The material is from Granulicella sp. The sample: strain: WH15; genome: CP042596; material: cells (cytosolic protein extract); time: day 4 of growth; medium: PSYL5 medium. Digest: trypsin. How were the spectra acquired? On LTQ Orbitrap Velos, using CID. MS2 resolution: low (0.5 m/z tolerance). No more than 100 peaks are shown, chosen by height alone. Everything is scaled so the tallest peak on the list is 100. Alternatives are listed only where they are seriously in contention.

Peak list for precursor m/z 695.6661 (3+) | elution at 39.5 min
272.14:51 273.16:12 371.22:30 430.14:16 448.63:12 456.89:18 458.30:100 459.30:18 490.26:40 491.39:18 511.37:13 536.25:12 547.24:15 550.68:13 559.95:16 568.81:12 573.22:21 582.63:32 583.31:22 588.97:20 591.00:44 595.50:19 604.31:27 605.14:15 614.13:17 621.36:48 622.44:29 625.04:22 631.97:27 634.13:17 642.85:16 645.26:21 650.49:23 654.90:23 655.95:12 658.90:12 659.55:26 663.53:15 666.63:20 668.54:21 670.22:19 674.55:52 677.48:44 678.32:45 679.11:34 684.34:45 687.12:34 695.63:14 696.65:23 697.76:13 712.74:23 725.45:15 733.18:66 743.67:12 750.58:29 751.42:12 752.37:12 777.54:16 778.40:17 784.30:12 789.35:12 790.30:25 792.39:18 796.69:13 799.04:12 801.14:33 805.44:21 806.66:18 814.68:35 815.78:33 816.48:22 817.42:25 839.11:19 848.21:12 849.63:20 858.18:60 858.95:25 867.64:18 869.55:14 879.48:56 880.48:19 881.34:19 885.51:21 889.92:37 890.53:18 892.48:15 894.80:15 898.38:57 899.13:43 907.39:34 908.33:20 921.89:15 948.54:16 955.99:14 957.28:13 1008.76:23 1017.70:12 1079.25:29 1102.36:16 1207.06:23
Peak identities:
- 272.14: y2
- 371.22: y3
- 458.30: y4
- 621.36: y5
- 879.48: y7
- 568.81: y9++
- 654.90: y11++
- 490.26: b4
- 892.48: b8
- 668.54: b12++
- 733.18: b13++
- 814.68: b14++
- 858.18: b15++
- 907.39: b16++
- 955.99: b17++
- 898.38: b16-H2O++
- 459.30: y4 isotope
- 880.48: y7 isotope
Peptide: KVYVTADN(deam)GQEEEYSVPR (strong)
Modifications: deamidation on N8
Chemical formula: C90H137N23O34
Precursor mass error: +3.2 ppm
Bonds covered: 11 of 17
Neutral mass: 2083.976 Da
Residues whose order the peaks leave open: K1-V4, T5-D7, Q10-E11